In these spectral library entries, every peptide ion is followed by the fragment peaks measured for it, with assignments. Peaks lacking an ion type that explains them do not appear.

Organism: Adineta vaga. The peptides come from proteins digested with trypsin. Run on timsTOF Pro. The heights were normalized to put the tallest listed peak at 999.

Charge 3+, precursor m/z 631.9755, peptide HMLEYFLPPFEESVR
[269.105 42] b2
[382.193 64] b3
[411.189 66] b6^2+
[432.217 220] y7^2+
[471.227 50] PPFE internal
[480.744 999] y8^2+
[490.264 105] y4
[511.233 149] b4
[619.310 121] y5
[646.307 67] a5
[656.287 105] b5-18
[674.297 673] b5
[766.376 257] y6
[767.367 73] b12^2+
[793.370 130] a6
[803.355 70] b6-18
[821.365 849] b6
[863.424 673] y7
[906.461 145] a7
[934.452 403] b7
[960.476 825] y8
How sure: secure

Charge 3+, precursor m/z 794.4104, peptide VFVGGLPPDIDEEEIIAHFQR
[219.149 48] a2
[247.145 85] b2
[460.255 42] b5
[545.345 107] a6
[573.345 145] b6
[587.309 81] y4
[658.340 51] y5
[771.423 63] y6
[856.425 40] y14^2+
[884.513 47] y7
[904.944 999] y15^2+
[961.489 57] y16^2+
[989.990 50] y17^2+
[1013.565 31] y8
[1018.507 147] y18^2+
[1019.010 220] y18^2+ isotope
[1068.041 119] y19^2+
[1142.608 29] y9
How sure: secure

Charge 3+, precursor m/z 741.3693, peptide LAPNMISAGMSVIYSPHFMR
[343.145 358] PNM internal
[453.229 114] y3
[456.230 271] PNMI internal
[525.764 212] y8^2+
[527.265 199] b5
[590.287 97] y4
[614.296 100] PNMISA internal
[618.815 136] y10^2+
[640.347 138] b6
[679.996 759] y18^3+
[687.339 857] y5
[712.846 179] y12^2+
[748.365 174] y13^2+
[774.372 855] y6
[791.879 430] y14^2+
[848.420 199] y15^2+
[937.433 999] y7
[1019.490 218] y18^2+
[1050.517 604] y8
[1149.582 97] y9
[1236.612 178] y10
How sure: secure